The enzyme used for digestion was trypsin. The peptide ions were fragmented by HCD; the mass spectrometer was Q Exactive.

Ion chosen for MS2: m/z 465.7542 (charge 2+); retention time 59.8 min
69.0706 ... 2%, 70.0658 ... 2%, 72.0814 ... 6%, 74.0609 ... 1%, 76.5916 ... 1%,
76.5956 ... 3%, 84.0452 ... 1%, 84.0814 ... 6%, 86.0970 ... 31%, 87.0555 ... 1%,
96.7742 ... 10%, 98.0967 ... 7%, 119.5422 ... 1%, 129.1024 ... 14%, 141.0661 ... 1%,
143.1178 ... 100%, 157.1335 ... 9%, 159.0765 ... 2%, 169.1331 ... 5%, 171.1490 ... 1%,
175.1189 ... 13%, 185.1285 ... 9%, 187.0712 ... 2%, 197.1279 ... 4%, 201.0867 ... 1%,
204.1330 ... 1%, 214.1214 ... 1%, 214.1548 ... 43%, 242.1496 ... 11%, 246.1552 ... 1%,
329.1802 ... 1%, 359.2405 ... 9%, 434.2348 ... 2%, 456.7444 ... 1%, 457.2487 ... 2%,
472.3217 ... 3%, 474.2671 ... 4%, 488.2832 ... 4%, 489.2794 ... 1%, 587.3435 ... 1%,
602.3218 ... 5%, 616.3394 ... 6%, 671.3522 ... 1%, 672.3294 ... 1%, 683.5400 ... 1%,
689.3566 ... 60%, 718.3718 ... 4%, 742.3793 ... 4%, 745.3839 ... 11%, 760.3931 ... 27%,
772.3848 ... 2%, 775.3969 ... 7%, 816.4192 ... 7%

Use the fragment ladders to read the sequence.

Precursor (2+) at m/z 465.7542: neutral mass 929.494 Da.

y series, read from the C-terminus, beginning at water plus a proton (19.018):
y1 175.1189: +156.1011 = R
y2 246.1552: +71.0363 = A
y3 359.2405: +113.0853 = L/I
y4 474.2671: +115.0266 = D
y5 602.3218: +128.0547 = Q
y6 689.3566: +87.0348 = S
y7 760.3931: +71.0365 = A
MH+ exceeds the last y ion by 170.11, corresponding to L/I with the terminal +57.02

The b-ion series, read from the N-terminus, with a start of 1.007 (one proton):
b2 242.1496: +241.1423 = tentatively L/I + Q, order unknown
b3 329.1802: +87.0306 = S

This spectrum was matched to [+57.0215]-LASQDLAR, which has a computed mass of 929.493 Da. The ladders do not distinguish L from I.

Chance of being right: 85%
Annotated peaks: {"143.1178": "a1", "689.3566": "y6", "214.1548": "a2", "86.0970": "imm L/I", "760.3931": "y7", "175.1189": "y1", "242.1496": "b2", "359.2405": "y3", "185.1285": "internal-LA", "157.1335": "internal-LA-CO", "602.3218": "y5", "474.2671": "y4", "742.3793": "y7-H2O", "159.0765": "internal-AS", "246.1552": "y2", "84.0452": "imm Q-NH3", "672.3294": "y6-NH3", "329.1802": "b3", "456.7444": "precursor-H2O²⁺", "141.0661": "internal-AS-H2O", "671.3522": "y6-H2O"}